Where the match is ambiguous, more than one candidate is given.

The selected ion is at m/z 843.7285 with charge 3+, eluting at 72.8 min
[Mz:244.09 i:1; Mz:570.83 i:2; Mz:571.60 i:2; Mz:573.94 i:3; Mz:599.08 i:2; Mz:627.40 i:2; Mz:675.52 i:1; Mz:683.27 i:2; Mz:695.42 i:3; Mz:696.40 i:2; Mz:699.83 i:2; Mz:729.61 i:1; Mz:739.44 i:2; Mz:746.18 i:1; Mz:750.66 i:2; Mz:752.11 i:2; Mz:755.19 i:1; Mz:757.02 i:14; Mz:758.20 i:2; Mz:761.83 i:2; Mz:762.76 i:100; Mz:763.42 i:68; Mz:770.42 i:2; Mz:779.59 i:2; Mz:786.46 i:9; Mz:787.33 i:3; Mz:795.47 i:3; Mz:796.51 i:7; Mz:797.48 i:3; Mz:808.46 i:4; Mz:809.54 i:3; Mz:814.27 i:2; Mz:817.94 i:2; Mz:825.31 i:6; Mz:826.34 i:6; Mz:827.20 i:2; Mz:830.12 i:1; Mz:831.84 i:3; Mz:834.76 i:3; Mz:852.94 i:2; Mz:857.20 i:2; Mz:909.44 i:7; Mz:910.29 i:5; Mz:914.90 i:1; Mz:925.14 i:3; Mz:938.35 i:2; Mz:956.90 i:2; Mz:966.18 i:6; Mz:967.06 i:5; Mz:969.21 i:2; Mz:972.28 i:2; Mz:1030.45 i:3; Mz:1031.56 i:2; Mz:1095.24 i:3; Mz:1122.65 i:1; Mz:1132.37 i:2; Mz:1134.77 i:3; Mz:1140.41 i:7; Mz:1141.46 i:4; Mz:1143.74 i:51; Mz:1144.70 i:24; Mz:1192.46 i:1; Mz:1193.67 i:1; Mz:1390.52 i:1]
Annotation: y9 (857.20) | y12 (1140.41) | y12^2 (570.83) | y15^2 (739.44) | y16^2 (796.51) | y17^2 (852.94) | y18^2 (909.44) | y19^2 (966.18) | y20^2 (1030.45) | y21^2 (1095.24) | y22^2 (1143.74) | y22^3 (762.76) | y23^3 (786.46) | b8 (825.31) | b13^2 (695.42) | b15^2 (779.59) | y22-H2O^3 (757.02) | y12 iso1 (1141.46)
Best candidate: DGAPEEIILNSHLPADSSGGDGSYK [99%]
PTMs: none | Formula: C107H165N29O42 | Calculated mass: 2528.1667 Da | Mass error: -1.2 ppm | Matched intensity: 55% | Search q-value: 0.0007 | Precursor neutral mass: 2528.164 Da

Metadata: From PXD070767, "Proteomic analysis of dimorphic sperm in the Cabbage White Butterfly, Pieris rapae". The origin of the sample is Pieris rapae rapae. Recorded for this sample: health: wild-caught adult male. The digest was prepared with trypsin. Spectra were recorded on Orbitrap Fusion Lumos using CID fragmentation. MS2 resolution: low (0.5 m/z tolerance).